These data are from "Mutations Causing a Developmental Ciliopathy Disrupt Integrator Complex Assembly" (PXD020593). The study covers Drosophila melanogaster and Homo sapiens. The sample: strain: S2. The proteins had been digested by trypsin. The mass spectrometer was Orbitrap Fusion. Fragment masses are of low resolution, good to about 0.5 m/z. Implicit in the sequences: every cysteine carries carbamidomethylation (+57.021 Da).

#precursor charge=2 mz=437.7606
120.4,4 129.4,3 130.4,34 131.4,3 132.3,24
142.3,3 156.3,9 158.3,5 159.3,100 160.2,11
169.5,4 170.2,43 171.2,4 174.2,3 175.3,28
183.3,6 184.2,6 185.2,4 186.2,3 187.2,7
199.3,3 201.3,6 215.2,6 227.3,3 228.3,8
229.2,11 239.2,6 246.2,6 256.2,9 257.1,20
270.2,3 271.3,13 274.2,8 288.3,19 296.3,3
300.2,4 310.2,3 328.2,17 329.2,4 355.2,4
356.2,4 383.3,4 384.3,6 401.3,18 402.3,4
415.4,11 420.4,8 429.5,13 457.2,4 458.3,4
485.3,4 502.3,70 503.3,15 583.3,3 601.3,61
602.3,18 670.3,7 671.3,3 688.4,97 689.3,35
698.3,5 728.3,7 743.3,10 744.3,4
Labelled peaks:
m/z 688.4: y6
m/z 502.3: y4
m/z 601.3: y5
m/z 689.3: y6 M+1
m/z 175.3: y1
m/z 288.3: y2
m/z 602.3: y5 M+1
m/z 401.3: y3
m/z 503.3: y4 M+1
m/z 271.3: y2-NH3
m/z 256.2: b2-H2O
m/z 274.2: b2
m/z 246.2: a2
m/z 384.3: y3-NH3
m/z 383.3: y3-H2O
m/z 402.3: y3 M+1
m/z 485.3: y4-NH3
m/z 355.2: b3-H2O
m/z 270.2: y2-H2O
m/z 583.3: y5-H2O
Leading candidate: WSVTLLR
Estimated probability: 99%
Modified residues: none
Chemical formula: C41H67N11O10
Monoisotopic mass: 873.5072 Da
Precursor error: -0.7 ppm
Intensity explained: 49%
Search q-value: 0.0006
Protein match: Hyrax (hyx, Q9VHI1)
Location: 499-505
Residues the ladder does not order: none